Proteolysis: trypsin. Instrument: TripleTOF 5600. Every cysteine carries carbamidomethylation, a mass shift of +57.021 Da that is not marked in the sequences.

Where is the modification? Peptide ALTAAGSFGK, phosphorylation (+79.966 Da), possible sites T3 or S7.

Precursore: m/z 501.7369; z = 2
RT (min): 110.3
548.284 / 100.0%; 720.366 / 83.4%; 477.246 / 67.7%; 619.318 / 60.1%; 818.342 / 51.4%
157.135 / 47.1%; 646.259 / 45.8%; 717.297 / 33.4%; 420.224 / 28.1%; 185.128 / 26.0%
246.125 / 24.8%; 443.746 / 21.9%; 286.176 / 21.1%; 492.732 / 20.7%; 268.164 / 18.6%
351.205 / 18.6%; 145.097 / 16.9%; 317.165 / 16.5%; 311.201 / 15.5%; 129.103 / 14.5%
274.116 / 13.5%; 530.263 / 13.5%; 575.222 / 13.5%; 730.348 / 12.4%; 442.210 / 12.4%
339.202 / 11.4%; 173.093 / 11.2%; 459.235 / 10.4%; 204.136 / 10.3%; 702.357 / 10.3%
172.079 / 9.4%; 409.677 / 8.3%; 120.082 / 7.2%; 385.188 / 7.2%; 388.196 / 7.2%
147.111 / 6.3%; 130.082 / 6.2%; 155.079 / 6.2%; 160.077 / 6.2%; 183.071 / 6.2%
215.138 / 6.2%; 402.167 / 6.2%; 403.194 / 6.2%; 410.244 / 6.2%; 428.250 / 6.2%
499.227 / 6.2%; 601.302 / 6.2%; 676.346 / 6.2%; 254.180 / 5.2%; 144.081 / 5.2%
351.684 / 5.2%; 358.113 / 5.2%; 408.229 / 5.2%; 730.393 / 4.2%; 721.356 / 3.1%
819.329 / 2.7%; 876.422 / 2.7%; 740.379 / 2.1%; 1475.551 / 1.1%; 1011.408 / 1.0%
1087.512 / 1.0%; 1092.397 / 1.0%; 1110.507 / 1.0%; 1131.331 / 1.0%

S7, not T3, is consistent with b3+ at 286.176, y6+ at 646.259 and y7+ at 717.297. The modification lies on S7, hence ALTAAGS[Phospho]FGK.

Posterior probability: 0.99
Marked peaks:
120.082 → imm(F)
129.103 → y1-H2O+
145.097 → int. TA-CO
147.111 → y1+
157.135 → a2+
173.093 → int. TA
185.128 → b2+
204.136 → y2+
215.138 → int. LT
268.164 → b3-H2O+
286.176 → b3+
339.202 → b4-H2O+
351.205 → y3+
409.677 → y8++
410.244 → b5-H2O+
420.224 → y4-H3PO4+
428.250 → b5+
477.246 → y5-H3PO4+
492.732 → parent-H2O++
548.284 → y6-H3PO4+
575.222 → y5+
619.318 → y7-H3PO4+
646.259 → y6+
717.297 → y7+
720.366 → y8-H3PO4+
818.342 → y8+